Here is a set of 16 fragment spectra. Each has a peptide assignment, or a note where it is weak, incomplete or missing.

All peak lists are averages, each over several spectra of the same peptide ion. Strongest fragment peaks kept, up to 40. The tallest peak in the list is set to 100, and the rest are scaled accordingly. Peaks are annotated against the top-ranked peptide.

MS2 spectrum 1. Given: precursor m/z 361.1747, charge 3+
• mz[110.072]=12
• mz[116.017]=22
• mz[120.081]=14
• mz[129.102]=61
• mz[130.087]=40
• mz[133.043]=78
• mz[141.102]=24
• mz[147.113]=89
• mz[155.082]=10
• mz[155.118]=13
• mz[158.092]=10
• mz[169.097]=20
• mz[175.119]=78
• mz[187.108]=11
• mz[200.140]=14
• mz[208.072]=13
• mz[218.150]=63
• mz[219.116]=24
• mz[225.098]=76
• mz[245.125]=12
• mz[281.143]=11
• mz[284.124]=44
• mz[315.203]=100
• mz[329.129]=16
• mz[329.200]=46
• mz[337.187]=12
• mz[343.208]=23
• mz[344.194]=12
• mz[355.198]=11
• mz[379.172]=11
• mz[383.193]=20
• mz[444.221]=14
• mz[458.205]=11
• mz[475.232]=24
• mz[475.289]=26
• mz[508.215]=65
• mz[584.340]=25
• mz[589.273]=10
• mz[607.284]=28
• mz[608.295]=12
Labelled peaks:
immonium H 110.07
y1-H2O 129.10
y1-NH3 130.09
immonium C(cam) 133.04
PA-CO internal 141.10
y1 147.11
PG internal 155.08
PA internal 169.10
y2-H2O 200.14
y2 218.15
b2 225.10
PGE internal 284.12
y3 315.20
C[Carbamidomethyl]PA internal 329.13
b4 379.17
PGEV internal 383.19
y4-NH3 458.21
y4 475.23
b5 508.22
b6-H2O 589.27
b6 607.28
b6 M+1 608.30
Proposed sequence: SHPGEVC[Carbamidomethyl]PAK 0.99
Modified residues: carbamidomethylation on C7
Explained intensity: 69%
Bonds covered: 7 of 9
Protein: Alkyl hydroperoxide reductase C (ahpC, P0AE08)
Position in protein: 160-169

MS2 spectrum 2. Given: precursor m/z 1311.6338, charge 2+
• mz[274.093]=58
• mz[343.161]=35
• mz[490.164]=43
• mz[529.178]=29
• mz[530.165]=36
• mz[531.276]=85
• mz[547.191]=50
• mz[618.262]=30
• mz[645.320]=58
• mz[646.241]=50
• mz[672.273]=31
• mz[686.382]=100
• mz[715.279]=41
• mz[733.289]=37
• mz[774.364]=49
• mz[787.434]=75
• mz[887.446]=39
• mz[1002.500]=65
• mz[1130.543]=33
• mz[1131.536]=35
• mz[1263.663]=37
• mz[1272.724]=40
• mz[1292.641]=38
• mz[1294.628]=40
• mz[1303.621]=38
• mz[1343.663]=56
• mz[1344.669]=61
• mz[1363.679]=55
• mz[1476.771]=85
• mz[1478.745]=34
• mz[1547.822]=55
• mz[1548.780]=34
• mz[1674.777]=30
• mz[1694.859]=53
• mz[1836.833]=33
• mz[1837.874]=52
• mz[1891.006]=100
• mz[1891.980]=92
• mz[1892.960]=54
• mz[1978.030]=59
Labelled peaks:
y5 531.28
y6 645.32
y7 774.36
y8 887.45
y11 1292.64
y12 1363.68
y13 1476.77
Proposed sequence: SAVEQQM[Oxidation]NELLAEYLLENPTDAK 0.90
Modified residues: oxidation on M7
Explained intensity: 20%
Bonds covered: 7 of 22
Protein: DNA gyrase subunit B (gyrB, P0AES6)
Position in protein: 347-369

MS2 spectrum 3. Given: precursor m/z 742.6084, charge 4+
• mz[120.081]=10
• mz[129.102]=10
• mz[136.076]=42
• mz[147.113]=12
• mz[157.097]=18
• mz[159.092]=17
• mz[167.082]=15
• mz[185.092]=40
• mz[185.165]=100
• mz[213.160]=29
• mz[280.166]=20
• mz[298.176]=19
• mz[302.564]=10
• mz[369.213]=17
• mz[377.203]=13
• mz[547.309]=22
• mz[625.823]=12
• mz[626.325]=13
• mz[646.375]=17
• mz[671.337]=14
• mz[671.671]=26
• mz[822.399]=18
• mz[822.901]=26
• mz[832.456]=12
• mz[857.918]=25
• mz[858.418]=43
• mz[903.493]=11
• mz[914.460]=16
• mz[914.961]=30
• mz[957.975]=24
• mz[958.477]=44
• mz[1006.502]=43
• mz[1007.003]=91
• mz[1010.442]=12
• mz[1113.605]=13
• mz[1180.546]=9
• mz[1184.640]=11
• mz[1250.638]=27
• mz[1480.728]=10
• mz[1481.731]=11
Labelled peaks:
immonium F 120.08
y1-H2O 129.10
immonium Y 136.08
y1 147.11
y10 1113.61
y11 1184.64
Proposed sequence: SAGIQAFDTVYSDANNEAGFLQEAAHIK 0.60; something else 0.40

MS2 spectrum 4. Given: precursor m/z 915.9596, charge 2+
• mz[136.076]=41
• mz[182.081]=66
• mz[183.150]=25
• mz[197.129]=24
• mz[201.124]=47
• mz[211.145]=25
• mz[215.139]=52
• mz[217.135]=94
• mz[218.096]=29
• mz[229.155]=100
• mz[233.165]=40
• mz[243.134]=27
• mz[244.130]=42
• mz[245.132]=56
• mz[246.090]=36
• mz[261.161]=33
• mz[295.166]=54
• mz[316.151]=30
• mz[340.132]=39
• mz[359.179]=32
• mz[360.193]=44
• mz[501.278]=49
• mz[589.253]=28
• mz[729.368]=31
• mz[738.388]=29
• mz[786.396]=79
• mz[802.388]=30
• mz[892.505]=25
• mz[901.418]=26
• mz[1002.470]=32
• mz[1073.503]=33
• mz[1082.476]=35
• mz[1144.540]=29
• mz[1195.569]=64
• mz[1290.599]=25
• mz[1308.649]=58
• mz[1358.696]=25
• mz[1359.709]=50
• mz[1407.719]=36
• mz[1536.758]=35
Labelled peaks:
immonium Y 136.08
y1 182.08
y2 295.17
b3 316.15
b6 589.25
b10 1082.48
b11 1195.57
b12 1308.65
b13 1407.72
b14 1536.76
Proposed sequence: SDLSADINEHLIVELY 0.98
Modified residues: none
Explained intensity: 27%
Bonds covered: 8 of 15
Protein: Small ribosomal subunit protein uS4 (rpsD, P0A7V8)
Position in protein: 189-204

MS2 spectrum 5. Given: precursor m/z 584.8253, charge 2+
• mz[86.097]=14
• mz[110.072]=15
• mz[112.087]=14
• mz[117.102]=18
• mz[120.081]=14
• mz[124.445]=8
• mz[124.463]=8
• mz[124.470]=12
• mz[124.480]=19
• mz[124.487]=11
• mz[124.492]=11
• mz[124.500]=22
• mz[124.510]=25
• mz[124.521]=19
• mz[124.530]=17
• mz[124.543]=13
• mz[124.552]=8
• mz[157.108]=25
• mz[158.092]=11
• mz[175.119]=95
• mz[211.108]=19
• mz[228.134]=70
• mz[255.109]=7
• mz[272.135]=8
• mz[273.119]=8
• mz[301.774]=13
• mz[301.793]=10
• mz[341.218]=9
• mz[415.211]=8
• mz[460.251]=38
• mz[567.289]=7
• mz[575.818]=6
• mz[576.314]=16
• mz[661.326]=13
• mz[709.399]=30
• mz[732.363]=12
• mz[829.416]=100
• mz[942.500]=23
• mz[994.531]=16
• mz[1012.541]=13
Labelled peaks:
immonium L/I 86.10
immonium R-NH3 112.09
y1-H2O 157.11
y1-NH3 158.09
y1 175.12
y2-H2O 272.14
y2-NH3 273.12
VLQ internal 341.22
y4 460.25
precursor-H2O^2 575.82
precursor-NH3^2 576.31
b6 709.40
b9 994.53
y9 1012.54
Proposed sequence: RPVLQDVADR 0.90
Modified residues: none
Explained intensity: 38%
Bonds covered: 3 of 9
Protein: HTH-type transcriptional regulator GntR (gntR, P0ACP5)
Position in protein: 5-14

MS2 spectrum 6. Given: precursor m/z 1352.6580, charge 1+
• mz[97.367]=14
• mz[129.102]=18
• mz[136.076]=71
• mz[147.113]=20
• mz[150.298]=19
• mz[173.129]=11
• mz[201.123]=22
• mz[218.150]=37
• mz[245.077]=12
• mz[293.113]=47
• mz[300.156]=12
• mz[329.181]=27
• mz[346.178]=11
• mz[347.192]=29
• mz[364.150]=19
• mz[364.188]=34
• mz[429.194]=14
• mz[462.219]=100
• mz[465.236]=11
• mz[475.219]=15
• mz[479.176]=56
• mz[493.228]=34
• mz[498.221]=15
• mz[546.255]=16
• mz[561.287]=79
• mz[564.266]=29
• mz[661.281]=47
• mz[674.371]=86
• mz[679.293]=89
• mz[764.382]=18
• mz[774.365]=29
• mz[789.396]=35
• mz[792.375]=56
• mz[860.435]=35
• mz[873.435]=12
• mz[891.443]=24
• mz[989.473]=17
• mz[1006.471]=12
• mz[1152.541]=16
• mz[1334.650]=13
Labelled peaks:
y1-H2O 129.10
immonium Y 136.08
y1 147.11
a2 173.13
b2 201.12
y2 218.15
DE internal 245.08
YE internal 293.11
ADL internal 300.16
y3-H2O 329.18
y3 347.19
YEA internal 364.15
b3 364.19
EADL internal 429.19
y4 462.22
a4 465.24
YEAD internal 479.18
b4 493.23
y5 561.29
b5 564.27
b6-H2O 661.28
y6 674.37
b6 679.29
a7 764.38
b7-H2O 774.37
y7 789.40
b7 792.38
y8 860.44
b8-H2O 873.44
b8 891.44
y9 989.47
b9 1006.47
y10 1152.54
precursor-H2O 1334.65
Proposed sequence: SLYEADLVDEAK 0.99
Modified residues: none
Explained intensity: 93%
Bonds covered: 10 of 11
Protein: Phosphoglycerate kinase (pgk, P0A799)
Position in protein: 232-243

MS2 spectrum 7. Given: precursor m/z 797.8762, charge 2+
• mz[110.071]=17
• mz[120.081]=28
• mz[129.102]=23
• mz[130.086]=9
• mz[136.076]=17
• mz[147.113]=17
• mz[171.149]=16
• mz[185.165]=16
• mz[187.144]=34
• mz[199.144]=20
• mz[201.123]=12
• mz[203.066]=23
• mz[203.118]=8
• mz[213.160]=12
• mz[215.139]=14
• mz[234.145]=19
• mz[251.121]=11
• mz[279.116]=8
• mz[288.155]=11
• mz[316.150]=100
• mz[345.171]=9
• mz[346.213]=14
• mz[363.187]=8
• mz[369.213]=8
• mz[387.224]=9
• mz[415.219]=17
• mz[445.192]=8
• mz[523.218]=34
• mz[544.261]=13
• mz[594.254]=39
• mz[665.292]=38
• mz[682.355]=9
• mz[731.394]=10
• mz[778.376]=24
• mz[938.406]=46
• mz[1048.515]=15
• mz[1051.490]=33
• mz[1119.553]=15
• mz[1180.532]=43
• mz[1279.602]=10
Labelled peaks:
y1-H2O 129.10
y1-NH3 130.09
y1 147.11
LV-CO internal 185.17
b2 203.07
LV internal 213.16
y2 234.15
a3 288.16
b3 316.15
y3-H2O 345.17
y3 363.19
a4 387.22
b4 415.22
y4 523.22
b5 544.26
y5 594.25
y6 665.29
y7 778.38
y8 938.41
y9 1051.49
y10 1180.53
y11 1279.60
Proposed sequence: SDLVELC[Carbamidomethyl]LAAC[Carbamidomethyl]ESK 0.99
Modified residues: carbamidomethylation on C7 and carbamidomethylation on C11
Explained intensity: 68%
Bonds covered: 12 of 13
Protein: Phosphoribosylamine--glycine ligase (purD, P15640)
Position in protein: 305-318

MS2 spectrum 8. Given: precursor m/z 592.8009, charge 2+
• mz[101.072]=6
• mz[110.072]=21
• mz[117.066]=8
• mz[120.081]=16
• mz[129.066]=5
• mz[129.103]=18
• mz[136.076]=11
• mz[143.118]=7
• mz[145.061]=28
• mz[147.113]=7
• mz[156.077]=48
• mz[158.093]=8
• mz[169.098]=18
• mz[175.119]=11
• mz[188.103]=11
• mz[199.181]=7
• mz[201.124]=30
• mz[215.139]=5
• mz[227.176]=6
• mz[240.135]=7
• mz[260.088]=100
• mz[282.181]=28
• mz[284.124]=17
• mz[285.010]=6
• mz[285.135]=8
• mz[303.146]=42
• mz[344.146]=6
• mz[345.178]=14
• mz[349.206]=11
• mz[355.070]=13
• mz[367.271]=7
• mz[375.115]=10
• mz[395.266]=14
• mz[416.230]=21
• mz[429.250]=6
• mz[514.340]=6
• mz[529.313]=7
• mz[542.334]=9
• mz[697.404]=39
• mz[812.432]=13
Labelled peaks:
immonium H 110.07
a2 117.07
immonium F 120.08
b2 145.06
y1 156.08
PA internal 169.10
II-CO internal 199.18
II internal 227.18
b3 260.09
PAI internal 282.18
DPA internal 284.12
y2-H2O 285.14
y2 303.15
DID internal 344.15
y6^2 349.21
PAII internal 395.27
y3 416.23
y4 529.31
PAIIF internal 542.33
y6 697.40
y7 812.43
Proposed sequence: SGDIDPAIIFH 0.99
Modified residues: none
Explained intensity: 71%
Bonds covered: 8 of 10
Protein: Acetate kinase (ackA, P0A6A3)
Position in protein: 244-254

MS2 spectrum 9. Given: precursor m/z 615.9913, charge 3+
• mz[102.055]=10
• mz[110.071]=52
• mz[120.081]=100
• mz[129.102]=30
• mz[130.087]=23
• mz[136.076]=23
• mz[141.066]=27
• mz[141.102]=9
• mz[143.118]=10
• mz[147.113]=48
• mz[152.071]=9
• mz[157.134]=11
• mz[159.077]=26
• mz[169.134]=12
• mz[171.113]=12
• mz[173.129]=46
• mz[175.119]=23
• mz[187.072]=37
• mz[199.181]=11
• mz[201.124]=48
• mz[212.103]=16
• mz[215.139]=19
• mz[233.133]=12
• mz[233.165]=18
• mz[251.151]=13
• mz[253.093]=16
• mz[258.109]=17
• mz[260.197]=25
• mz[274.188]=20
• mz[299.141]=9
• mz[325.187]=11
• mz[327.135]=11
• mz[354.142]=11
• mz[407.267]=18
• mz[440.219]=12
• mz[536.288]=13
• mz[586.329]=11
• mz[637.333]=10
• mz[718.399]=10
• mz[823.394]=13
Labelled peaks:
immonium E 102.06
immonium H 110.07
immonium F 120.08
y1-H2O 129.10
y1-NH3 130.09
y1 147.11
a2 173.13
b2 201.12
y2 260.20
HSE internal 354.14
y6 718.40
Proposed sequence: SLFNHSELSLLEESLK 0.90
Modified residues: none
Explained intensity: 47%
Bonds covered: 4 of 15
Protein: HTH-type transcriptional regulator MalT (malT, P06993)
Position in protein: 383-398

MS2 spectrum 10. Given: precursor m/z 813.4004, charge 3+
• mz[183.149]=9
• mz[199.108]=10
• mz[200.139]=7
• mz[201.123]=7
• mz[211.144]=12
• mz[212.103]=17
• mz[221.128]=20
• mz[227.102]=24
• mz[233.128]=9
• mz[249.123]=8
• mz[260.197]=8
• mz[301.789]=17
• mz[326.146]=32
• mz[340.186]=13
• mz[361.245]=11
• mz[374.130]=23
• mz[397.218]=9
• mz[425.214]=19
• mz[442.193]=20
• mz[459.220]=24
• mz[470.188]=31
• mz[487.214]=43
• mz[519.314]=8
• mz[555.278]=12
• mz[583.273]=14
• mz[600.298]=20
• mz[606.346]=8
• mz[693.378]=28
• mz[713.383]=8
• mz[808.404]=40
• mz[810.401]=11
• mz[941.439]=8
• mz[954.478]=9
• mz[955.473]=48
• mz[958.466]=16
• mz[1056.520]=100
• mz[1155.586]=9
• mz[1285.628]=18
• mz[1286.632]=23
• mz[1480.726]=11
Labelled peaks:
VT internal 201.12
PN internal 212.10
TF-CO internal 221.13
TF internal 249.12
y2 260.20
PNN internal 326.15
y3 361.25
b4 374.13
PNNV internal 425.21
a5 459.22
b5-NH3 470.19
b5 487.21
y5 519.31
b6-NH3 583.27
b6 600.30
y6 606.35
y7 693.38
b7 713.38
y8 808.40
b8-NH3 810.40
b9-NH3 941.44
y9 955.47
b9 958.47
y10 1056.52
y11 1155.59
y14 1480.73
Proposed sequence: SGDNIILNMPNNVTFDSSSATLK 0.99
Modified residues: none
Explained intensity: 75%
Bonds covered: 14 of 22
Protein: Probable lipoprotein YiaD (yiaD, P37665)
Position in protein: 102-124

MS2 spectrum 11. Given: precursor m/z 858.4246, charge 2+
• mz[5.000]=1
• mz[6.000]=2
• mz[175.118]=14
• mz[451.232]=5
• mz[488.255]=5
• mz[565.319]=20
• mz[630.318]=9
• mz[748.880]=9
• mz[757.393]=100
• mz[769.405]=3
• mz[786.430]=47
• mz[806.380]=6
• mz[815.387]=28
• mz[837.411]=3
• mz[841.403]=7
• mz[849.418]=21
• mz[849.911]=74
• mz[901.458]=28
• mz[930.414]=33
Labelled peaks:
y1 175.12
y8^2 451.23
y4 488.26
y14-NH3^2 748.88
y14^2 757.39
y7-NH3 769.41
y7 786.43
b8 815.39
precursor-H2O^2 849.42
precursor-NH3^2 849.91
y8 901.46
b9 930.41
Proposed sequence: SDVQAAKDDAARANQR 0.90
Modified residues: none
Explained intensity: 89%
Bonds covered: 5 of 15
Protein: Major outer membrane lipoprotein Lpp (lpp, P69776)
Position in protein: 53-68

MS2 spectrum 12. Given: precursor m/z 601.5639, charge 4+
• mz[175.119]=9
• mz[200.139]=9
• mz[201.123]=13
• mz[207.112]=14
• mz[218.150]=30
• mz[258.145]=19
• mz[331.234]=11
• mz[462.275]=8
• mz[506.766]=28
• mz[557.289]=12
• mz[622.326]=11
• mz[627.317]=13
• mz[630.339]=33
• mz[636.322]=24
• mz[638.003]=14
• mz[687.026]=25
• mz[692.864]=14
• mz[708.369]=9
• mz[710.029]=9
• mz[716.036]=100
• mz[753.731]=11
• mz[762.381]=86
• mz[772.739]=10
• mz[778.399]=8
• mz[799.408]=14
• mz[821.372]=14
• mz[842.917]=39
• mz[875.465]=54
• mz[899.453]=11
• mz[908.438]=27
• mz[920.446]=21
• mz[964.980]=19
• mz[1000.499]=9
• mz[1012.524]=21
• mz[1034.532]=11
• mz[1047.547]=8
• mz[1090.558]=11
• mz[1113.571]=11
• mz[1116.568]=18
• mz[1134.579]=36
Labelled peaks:
y2-H2O 200.14
y2-NH3 201.12
y2 218.15
b3 258.15
y3 331.23
y4 462.28
y9^2 506.77
y10^2 557.29
y17^3 638.00
y18^3 687.03
y19^3 716.04
y20^3 753.73
y7 762.38
y21^3 772.74
y8 875.47
y9 1012.52
y10 1113.57
Proposed sequence: SGISFVDRSEVLTHIGNEMLAK 0.99
Modified residues: none
Explained intensity: 55%
Bonds covered: 12 of 21
Protein: PTS system galactitol-specific EIIA component (gatA, P69828)
Position in protein: 8-29

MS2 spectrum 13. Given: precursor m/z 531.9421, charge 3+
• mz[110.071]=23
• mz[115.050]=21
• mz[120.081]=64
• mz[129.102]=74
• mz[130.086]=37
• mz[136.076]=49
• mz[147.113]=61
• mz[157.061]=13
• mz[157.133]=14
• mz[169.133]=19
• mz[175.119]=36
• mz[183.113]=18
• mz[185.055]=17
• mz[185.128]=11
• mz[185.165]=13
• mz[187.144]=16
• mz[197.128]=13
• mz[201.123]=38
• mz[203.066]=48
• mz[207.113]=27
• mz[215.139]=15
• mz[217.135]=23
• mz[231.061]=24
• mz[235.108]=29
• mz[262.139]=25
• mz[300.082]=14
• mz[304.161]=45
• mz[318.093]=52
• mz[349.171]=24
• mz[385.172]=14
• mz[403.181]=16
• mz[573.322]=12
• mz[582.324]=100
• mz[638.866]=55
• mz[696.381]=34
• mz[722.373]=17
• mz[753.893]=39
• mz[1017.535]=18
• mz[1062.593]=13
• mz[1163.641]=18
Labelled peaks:
y1-H2O 129.10
y1-NH3 130.09
immonium Y 136.08
y1 147.11
AL-CO internal 157.13
LS-H2O internal 183.11
b2-H2O 185.06
AL internal 185.13
IT-CO internal 187.14
IT-H2O internal 197.13
LS internal 201.12
b2 203.07
IT internal 215.14
N[Deamidated]D internal 231.06
y2 262.14
b3-H2O 300.08
y5-H2O^2 304.16
b3 318.09
y3 349.17
y10-H2O^2 573.32
y10^2 582.32
y11^2 638.87
y12^2 696.38
y6 722.37
y13^2 753.89
y9 1062.59
y10 1163.64
Proposed sequence: SN[Deamidated]DITALRPYLSDK 0.99
Modified residues: deamidation on N2
Explained intensity: 74%
Bonds covered: 9 of 13
Protein: Uncharacterized lipoprotein YbjP (ybjP, P75818)
Position in protein: 57-70

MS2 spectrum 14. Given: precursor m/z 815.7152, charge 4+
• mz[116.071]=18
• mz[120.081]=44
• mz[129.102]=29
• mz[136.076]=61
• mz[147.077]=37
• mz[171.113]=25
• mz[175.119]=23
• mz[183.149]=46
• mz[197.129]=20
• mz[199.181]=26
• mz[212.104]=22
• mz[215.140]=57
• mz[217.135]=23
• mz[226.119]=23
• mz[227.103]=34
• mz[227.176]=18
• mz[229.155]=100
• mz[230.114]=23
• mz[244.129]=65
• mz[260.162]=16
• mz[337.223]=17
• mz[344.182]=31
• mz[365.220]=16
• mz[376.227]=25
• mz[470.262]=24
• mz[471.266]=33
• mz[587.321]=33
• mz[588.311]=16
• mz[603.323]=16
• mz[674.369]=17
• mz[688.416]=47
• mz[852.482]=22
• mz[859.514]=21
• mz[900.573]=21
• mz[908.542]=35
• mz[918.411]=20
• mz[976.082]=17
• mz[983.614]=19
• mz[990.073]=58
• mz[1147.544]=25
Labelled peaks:
immonium F 120.08
immonium Y 136.08
y1 175.12
y6 688.42
y8 900.57
b16^2 908.54
y9-CH4SO 983.61
b17^2 990.07
Proposed sequence: SERIEIPVLPLRDVVVYPHM[Oxidation]VIPLFVGR 0.60; something else 0.40

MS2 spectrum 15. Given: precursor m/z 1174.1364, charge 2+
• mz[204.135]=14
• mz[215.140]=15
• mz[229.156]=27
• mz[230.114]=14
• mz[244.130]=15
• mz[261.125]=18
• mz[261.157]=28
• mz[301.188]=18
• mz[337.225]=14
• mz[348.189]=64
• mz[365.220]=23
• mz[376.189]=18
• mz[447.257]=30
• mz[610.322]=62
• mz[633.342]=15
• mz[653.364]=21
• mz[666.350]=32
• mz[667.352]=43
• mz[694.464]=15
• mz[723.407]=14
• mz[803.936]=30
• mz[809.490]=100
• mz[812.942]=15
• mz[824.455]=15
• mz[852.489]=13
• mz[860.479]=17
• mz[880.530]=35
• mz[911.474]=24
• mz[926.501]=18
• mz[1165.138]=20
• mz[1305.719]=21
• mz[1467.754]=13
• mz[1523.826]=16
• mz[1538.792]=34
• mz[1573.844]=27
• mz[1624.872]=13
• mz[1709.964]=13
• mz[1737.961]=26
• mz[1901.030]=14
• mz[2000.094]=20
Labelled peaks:
y2 204.14
TI internal 215.14
y3-NH3 244.13
y3 261.16
y4 348.19
y5 447.26
y6 610.32
b12^2 653.36
b6 694.46
y7 723.41
b15-H2O^2 803.94
b7 809.49
b15^2 812.94
y8 824.46
b16-H2O^2 860.48
b8 880.53
precursor-H2O^2 1165.14
b12 1305.72
y14 1467.75
b14 1523.83
y15 1538.79
b15 1624.87
a16 1709.96
b16 1737.96
b17 1901.03
b18 2000.09
Proposed sequence: RLPTIIDAPAQEFATIYVSGGK 0.99
Modified residues: none
Explained intensity: 69%
Bonds covered: 11 of 21
Protein: Cys-tRNA(Pro)/Cys-tRNA(Cys) deacylase YbaK (ybaK, P0AAR3)
Position in protein: 111-132

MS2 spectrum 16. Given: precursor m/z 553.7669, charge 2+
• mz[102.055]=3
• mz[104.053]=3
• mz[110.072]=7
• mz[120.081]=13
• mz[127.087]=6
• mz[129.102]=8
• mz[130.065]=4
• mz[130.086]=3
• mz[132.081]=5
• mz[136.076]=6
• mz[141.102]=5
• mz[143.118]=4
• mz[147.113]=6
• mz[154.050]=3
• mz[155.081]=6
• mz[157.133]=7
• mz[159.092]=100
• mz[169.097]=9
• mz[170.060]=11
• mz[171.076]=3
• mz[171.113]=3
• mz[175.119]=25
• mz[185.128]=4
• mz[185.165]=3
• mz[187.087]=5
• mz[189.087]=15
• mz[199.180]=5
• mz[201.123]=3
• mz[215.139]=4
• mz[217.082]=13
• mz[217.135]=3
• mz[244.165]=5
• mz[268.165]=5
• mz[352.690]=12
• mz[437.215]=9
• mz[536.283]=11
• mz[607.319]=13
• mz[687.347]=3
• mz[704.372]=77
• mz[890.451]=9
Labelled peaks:
immonium E 102.06
immonium F 120.08
PA-CO internal 141.10
AV-CO internal 143.12
immonium W 159.09
PA internal 169.10
AV internal 171.11
y1 175.12
a2 189.09
b2 217.08
PAV internal 268.17
y6^2 352.69
y3 437.22
y4 536.28
y5 607.32
y6-NH3 687.35
y6 704.37
y7 890.45
Proposed sequence: SEWPAVFDR 0.99
Modified residues: none
Explained intensity: 75%
Bonds covered: 6 of 8
Protein: N5-carboxyaminoimidazole ribonucleotide synthase (purK, P09029)
Position in protein: 104-112

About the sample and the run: Material from Escherichia coli was analysed. The peptide ions were fragmented by HCD.